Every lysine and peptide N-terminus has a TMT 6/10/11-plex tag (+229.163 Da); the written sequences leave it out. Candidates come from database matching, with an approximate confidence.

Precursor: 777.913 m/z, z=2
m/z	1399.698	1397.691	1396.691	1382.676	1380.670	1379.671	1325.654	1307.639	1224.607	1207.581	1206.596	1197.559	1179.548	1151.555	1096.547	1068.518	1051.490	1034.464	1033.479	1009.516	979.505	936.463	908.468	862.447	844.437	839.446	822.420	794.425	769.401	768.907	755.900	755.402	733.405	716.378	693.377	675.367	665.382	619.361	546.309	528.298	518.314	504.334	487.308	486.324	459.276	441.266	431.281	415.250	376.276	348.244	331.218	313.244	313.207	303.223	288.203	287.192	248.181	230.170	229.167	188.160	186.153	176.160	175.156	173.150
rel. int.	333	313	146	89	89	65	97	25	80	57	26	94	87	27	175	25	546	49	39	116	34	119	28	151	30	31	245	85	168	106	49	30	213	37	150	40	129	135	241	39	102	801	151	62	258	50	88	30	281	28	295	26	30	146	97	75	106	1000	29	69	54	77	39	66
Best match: TQSFENDQK (secure, 99%)
PTMs: only the fixed ones
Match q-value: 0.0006
Peak identities: 230.170 [whole tag], 303.223 [a(1)], 331.218 [b(1)], 376.276 [y(1)], 431.281 [a(2)], 441.266 [b(2)-H2O], 459.276 [b(2)], 486.324 [y(2)-H2O], 487.308 [y(2)-NH3], 504.334 [y(2)], 518.314 [a(3)], 528.298 [b(3)-H2O], 546.309 [b(3)], 619.361 [y(3)], 665.382 [a(4)], 675.367 [b(4)-H2O], 693.377 [b(4)], 716.378 [y(4)-NH3], 733.405 [y(4)], 768.907 [prec-H2O²⁺], 769.401 [prec-NH3²⁺], 794.425 [a(5)], 822.420 [b(5)], 844.437 [y(5)-H2O], 862.447 [y(5)], 908.468 [a(6)], 936.463 [b(6)], 1009.516 [y(6)], 1033.479 [b(7)-H2O], 1034.464 [b(7)-NH3], 1051.490 [b(7)], 1096.547 [y(7)], 1151.555 [a(8)], 1179.548 [b(8)], 1206.596 [y(8)-H2O], 1207.581 [y(8)-NH3], 1224.607 [y(8)]

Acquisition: Taxonomy: Drosophila melanogaster. The protease used was trypsin. Fragmentation by HCD; spectra measured on Orbitrap Fusion.